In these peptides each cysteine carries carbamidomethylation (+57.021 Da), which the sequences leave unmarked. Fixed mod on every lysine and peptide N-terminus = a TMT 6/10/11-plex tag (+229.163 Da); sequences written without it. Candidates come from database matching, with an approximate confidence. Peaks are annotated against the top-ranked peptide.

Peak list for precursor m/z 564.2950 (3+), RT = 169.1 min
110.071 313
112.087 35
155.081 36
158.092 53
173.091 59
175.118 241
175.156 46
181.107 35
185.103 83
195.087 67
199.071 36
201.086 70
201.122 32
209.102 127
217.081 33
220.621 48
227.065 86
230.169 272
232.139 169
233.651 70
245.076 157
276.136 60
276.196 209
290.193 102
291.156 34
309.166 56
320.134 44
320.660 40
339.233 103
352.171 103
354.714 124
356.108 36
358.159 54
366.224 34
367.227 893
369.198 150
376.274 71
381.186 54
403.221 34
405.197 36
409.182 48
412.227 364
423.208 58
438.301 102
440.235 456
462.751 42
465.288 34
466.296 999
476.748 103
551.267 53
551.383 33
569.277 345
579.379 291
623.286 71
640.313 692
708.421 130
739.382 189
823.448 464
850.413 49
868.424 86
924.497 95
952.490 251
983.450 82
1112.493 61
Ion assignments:
175.118 y1
232.139 y2
369.198 y3
185.103 y3^2
440.235 y4
220.621 y4^2
569.277 y5
640.313 y6
320.660 y6^2
739.382 y7
868.424 y8
983.450 y9
1112.493 y10
367.227 b1
466.296 b2
233.651 b2^2
579.379 b3
290.193 b3^2
708.421 b4
354.714 b4^2
823.448 b5
412.227 b5^2
952.490 b6
476.748 b6^2
158.092 y1-17
352.171 y3-17
423.208 y4-17
551.267 y5-18
276.136 y5-18^2
623.286 y6-17
850.413 y8-18
403.221 b5-18^2
339.233 a1
438.301 a2
551.383 a3
924.497 a6
173.091 int(AE-28)
181.107 int(AH-28)
195.087 int(HG)
201.086 int(AE)
209.102 int(AH)
217.081 int(ED-28)
227.065 int(ED-18)
245.076 int(ED)
358.159 int(IED)
409.182 int(AEAH)
110.071 H immonium
112.087 R-17 immonium
230.169 tag ion
Top candidate: HVIEDEVAEAHGR [99%]
Mods: only the fixed ones | Formula: C69[13C]4H116N21[15N]O24 | Monoisotopic mass: 1689.8637 Da | Mass error: -0.3 ppm | Explained intensity: 91% | Bonds covered: 12 of 12 | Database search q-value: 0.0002 | Protein: Radial spike protein 8 (RSP8, Q27YU6) | Residues: 28-40 | Organism: Chlamydomonas reinhardtii | Stretches of unproven order: none

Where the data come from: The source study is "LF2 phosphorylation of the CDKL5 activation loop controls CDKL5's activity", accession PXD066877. Material from Chlamydomonas reinhardtii was analysed. Experimental condition: method: TMT 6-plex, Q Exactive Plus. Cleavage enzyme: trypsin. The fragmentation method was HCD.